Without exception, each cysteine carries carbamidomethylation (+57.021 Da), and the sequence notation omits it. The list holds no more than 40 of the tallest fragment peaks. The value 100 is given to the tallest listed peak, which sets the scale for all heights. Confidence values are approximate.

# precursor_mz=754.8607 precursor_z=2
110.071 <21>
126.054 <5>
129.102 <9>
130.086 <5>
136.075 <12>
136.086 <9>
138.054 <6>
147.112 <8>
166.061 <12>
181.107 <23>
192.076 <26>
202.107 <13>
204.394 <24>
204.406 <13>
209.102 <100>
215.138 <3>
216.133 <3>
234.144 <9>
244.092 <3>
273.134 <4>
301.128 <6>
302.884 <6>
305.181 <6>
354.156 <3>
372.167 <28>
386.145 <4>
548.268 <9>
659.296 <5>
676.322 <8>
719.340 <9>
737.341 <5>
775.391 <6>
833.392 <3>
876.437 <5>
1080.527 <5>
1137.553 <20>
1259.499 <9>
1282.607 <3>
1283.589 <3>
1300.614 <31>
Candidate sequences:
1. AHYGGFTVQNEASK, probability 0.99
Mods: none | Molecular formula: C66H97N19O22 | Calculated mass: 1507.7056 Da | Mass error: +0.9 ppm | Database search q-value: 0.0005 | Protein match: Fibrinogen beta chain (Fgb, Q8K0E8)
What each peak is: 110.071 [immonium H]; 129.102 [y1-H2O]; 130.086 [y1-NH3]; 136.075 [immonium Y]; 147.112 [y1]; 181.107 [a2]; 209.102 [b2]; 216.133 [y2-H2O]; 234.144 [y2]; 244.092 [int. NE]; 273.134 [int. HY-CO]; 301.128 [int. HY]; 305.181 [y3]; 354.156 [b3-H2O]; 372.167 [b3]; 548.268 [y5]; 659.296 [y6-NH3]; 676.322 [y6]; 719.340 [y13 2+]; 775.391 [y7]; 833.392 [b8]; 876.437 [y8]; 1080.527 [y10]; 1137.553 [y11]; 1282.607 [y12-H2O]; 1283.589 [y12-NH3]; 1300.614 [y12]

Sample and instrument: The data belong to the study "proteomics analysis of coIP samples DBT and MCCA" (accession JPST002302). The biological source of the sample is Mus musculus. Recorded for this sample: genotype: wild type; treatment: anti-MCCA antibody pull-down. The digest was prepared with trypsin. The peptide ions were fragmented by HCD; the mass spectrometer was Q Exactive.